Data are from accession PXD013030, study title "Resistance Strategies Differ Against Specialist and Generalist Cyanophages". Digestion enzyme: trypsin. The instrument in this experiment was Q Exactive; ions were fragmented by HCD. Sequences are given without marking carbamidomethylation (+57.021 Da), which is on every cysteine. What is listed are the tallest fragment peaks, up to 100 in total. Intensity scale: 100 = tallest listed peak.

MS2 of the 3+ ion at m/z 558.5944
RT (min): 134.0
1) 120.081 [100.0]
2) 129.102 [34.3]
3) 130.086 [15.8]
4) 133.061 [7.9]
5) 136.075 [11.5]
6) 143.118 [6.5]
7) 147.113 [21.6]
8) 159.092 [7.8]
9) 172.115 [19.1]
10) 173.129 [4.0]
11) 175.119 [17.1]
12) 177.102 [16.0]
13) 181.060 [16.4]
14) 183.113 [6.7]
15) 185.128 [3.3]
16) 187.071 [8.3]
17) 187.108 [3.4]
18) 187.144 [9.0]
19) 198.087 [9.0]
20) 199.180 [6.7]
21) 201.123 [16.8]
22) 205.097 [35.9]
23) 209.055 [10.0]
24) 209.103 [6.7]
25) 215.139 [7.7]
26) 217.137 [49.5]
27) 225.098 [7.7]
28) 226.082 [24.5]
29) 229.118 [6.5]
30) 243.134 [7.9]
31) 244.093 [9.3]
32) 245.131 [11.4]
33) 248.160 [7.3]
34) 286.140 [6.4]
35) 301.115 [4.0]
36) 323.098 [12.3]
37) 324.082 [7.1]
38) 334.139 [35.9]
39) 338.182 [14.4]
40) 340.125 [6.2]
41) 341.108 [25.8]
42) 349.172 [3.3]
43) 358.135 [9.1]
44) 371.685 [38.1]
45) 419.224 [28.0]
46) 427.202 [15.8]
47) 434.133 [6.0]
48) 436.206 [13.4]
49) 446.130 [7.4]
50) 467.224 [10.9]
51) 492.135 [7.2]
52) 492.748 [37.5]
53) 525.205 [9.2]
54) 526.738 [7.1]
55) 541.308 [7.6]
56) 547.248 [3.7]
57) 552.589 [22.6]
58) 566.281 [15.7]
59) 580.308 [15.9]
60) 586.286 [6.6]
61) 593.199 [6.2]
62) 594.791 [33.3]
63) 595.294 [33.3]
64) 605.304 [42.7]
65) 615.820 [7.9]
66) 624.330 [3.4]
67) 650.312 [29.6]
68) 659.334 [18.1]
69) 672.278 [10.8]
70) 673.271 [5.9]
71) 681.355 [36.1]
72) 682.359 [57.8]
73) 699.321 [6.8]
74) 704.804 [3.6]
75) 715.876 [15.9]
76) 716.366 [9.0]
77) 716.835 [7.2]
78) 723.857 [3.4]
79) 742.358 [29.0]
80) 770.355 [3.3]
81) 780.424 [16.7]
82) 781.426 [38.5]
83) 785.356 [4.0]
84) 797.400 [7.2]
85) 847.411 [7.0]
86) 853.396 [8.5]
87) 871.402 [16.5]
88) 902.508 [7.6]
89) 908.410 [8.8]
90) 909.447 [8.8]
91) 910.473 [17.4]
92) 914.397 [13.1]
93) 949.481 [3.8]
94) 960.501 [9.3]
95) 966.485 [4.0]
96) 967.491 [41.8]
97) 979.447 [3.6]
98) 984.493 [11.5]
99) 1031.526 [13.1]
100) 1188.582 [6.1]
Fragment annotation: y1 +K (147.113), y2 +T (248.160), y4 +GN (419.224), y5 +W (605.304), y6 +H (742.358), y6++ (371.685), y7 +E (871.402), y7++ (436.206), y8 +L (984.493), y8++ (492.748), y9++ +F (566.281), y10 +G (1188.582), y10++ (594.791), b3 +QND (358.135), y1-H2O (129.102), y1-NH3 (130.086), y7-H2O (853.396), y7-H2O++ (427.202), y8-H2O (966.485), y11-NH3++ (650.312), b2-H2O (225.098), b2-NH3 (226.082), b3-H2O (340.125), b3-NH3 (341.108), b5-H2O (525.205), b6-H2O (672.278), b7-H2O (785.356), b8-H2O (914.397), b12-H2O++ (704.804), p-H2O+++ (552.589), int(GF-CO) (177.102), int(GF) (205.097), int(LE-CO) (215.139), int(LE) (243.134), int(DQ) (244.093), int(DQG) (301.115), immonium F (120.081), immonium W (159.092), y10++ iso1 (595.294)
Sequence: QNDQGFLEHWGNTK
Certainty: very strong, 99%
Precursor error: +1.2 ppm
Bond coverage: 10 of 13
Order taken from the database: Q1-D3, G11-N12